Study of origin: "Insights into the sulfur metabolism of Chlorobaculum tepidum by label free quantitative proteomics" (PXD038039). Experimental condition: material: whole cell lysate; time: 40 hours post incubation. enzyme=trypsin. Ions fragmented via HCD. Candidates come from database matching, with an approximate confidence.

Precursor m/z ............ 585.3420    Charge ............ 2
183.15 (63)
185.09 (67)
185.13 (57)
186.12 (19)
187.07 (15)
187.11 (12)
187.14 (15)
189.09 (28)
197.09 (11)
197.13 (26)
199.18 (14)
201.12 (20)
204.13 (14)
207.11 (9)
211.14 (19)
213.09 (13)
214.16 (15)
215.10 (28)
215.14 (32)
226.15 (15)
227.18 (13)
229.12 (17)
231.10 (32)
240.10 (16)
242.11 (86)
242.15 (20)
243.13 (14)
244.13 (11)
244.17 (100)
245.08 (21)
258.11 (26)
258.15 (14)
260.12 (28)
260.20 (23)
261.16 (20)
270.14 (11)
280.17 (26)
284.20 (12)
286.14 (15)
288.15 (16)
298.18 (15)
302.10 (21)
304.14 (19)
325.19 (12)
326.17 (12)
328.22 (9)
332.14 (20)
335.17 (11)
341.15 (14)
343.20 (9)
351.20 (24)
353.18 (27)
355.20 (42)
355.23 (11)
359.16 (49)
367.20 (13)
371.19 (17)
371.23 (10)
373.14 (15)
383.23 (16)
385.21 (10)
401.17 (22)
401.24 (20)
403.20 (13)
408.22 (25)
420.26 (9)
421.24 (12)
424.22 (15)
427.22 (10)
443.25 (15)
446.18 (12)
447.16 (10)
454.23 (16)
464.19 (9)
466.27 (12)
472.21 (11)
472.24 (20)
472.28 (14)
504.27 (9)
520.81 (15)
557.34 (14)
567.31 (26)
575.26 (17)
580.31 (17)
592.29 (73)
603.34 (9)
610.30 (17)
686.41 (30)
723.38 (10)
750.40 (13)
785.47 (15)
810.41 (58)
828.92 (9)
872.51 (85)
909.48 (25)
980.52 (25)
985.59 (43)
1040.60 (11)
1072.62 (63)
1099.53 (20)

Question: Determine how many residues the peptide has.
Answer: 11 residues in total.

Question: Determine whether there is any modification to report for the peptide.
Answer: None to report.

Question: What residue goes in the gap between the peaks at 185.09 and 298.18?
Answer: The gap comes to 113.09. The residue that fits is leucine or isoleucine (L/I), residue mass 113.08.

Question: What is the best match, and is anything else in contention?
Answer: PSISVTLVEPK
P(correct): 99%

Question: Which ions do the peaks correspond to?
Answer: 185.09 (b2), 226.15 (y2-H2O), 244.17 (y2), 270.14 (internal SIS-H2O), 280.17 (b3-H2O), 288.15 (internal SIS), 298.18 (b3), 326.17 (internal VEP), 355.20 (y3-H2O), 367.20 (b4-H2O), 385.21 (b4), 401.24 (internal ISVT), 443.25 (internal TLVE), 466.27 (b5-H2O), 472.28 (y4), 567.31 (b6-H2O), 686.41 (y6), 785.47 (y7), 872.51 (y8), 985.59 (y9), 1072.62 (y10)

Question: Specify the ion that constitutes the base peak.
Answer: m/z 244.17 is labelled y2, which refers to the last 2 residues (PK), charge 1+.

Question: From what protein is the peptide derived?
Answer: Sulfide dehydrogenase, flavoprotein subunit (fccB-1, Q8KDN1), residues 60 to 70.

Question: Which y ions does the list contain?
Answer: y2, y4, y6, y7, y8, y9 and y10.

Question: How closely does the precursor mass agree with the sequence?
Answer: Theory gives m/z 585.3424; the error is then -0.8 ppm.